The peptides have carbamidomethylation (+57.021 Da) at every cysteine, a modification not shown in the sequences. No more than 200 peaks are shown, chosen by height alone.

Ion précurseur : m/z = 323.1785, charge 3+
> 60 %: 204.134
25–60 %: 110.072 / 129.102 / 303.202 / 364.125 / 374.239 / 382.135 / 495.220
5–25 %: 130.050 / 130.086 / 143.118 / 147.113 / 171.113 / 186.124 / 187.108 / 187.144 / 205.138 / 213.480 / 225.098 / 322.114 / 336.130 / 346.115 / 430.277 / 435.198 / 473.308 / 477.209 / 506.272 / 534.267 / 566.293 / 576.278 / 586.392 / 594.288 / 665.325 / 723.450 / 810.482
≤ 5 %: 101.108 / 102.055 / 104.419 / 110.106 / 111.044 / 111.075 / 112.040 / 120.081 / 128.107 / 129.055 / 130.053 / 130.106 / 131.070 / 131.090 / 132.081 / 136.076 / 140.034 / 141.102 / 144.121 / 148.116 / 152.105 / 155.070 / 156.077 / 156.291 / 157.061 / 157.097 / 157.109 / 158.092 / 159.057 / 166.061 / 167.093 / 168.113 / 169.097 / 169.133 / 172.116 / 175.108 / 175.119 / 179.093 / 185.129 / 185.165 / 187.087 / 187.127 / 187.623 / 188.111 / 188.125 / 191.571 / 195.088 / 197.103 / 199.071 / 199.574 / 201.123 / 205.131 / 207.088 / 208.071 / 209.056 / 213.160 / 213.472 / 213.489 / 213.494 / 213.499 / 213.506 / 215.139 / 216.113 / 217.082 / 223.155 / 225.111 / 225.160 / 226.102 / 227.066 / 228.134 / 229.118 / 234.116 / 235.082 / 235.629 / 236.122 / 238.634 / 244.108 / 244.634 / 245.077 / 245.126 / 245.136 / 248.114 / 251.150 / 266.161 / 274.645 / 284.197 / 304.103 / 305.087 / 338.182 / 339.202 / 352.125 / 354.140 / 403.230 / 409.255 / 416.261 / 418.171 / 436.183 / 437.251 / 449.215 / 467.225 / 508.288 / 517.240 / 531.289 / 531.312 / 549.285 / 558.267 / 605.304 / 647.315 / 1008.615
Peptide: [Acetyl]-SDHIVVQK (good, 85%)
Molecular formula: C42H70N12O14; Theoretical neutral mass: 966.5134 Da; Bonds covered: 6 of 7; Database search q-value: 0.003; Taxon: Homo sapiens; Order not shown by the fragments: V6-Q7
Fragment ions: 147.113 (y1 +K); 374.239 (y3 +VQ); 187.623 (y3^2); 473.308 (y4 +V); 586.392 (y5 +I); 723.450 (y6 +H); 130.050 (b1 +[Acetyl]-S); 245.077 (b2 +D); 382.135 (b3 +H); 191.571 (b3^2); 495.220 (b4 +I); 248.114 (b4^2); 594.288 (b5 +V); 129.102 (y1-H2O); 130.086 (y1-NH3); 227.066 (b2-H2O); 364.125 (b3-H2O); 477.209 (b4-H2O); 576.278 (b5-H2O); 102.055 (a1); 217.082 (a2); 354.140 (a3); 467.225 (a4); 566.293 (a5); 185.165 (int(IV-CO)); 213.160 (int(IV)); 223.155 (int(HI-CO)); 228.134 (int(VQ)); 251.150 (int(HI)); 101.108 (Imm-K); 110.072 (Imm-H); 111.075 (Imm-H 13C); 131.090 (y1-NH3 13C); 148.116 (y1 13C); 188.125 (y3^2 13C)

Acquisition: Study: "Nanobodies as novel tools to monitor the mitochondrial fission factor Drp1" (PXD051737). Sample source (organism): Homo sapiens. Sample details: strain: U2OS; material: cell lysate pull-down (bound fraction); extract: nanotrap immunoprecipitation. Digestion protease: trypsin. The mass spectrometer was Q Exactive HF. The software merged each recognised isotope cluster into one peak at charge 1.